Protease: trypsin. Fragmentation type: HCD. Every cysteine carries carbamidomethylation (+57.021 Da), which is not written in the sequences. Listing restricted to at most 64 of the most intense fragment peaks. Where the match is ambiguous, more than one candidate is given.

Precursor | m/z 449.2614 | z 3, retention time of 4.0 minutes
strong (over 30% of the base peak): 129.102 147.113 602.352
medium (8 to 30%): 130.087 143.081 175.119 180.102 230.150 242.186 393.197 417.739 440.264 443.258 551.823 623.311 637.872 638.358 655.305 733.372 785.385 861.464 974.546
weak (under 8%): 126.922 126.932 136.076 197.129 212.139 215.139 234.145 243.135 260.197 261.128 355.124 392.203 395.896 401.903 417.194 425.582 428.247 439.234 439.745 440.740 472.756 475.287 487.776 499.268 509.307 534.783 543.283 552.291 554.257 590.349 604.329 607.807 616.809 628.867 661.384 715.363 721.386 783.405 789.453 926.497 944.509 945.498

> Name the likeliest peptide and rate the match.
1. AATKLKEEGSAIK (confidence 0.99)

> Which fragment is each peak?
129.102: y_1-H2O; 147.113: y_1; 602.352: y_11++; 130.087: y_1-NH3; 143.081: b_2; 637.872: y_12++; 551.823: y_10++; 974.546: y_9; 861.464: y_8; 443.258: prec-H2O+++; 733.372: y_7; 242.186: y_2-H2O; 475.287: y_5; 401.903: y_11+++; 425.582: y_12+++; 604.329: y_6; 487.776: y_9++; 715.363: y_7-H2O; 534.783: b_11-H2O++; 260.197: y_2; 628.867: y_12-H2O++; 499.268: b_10-H2O++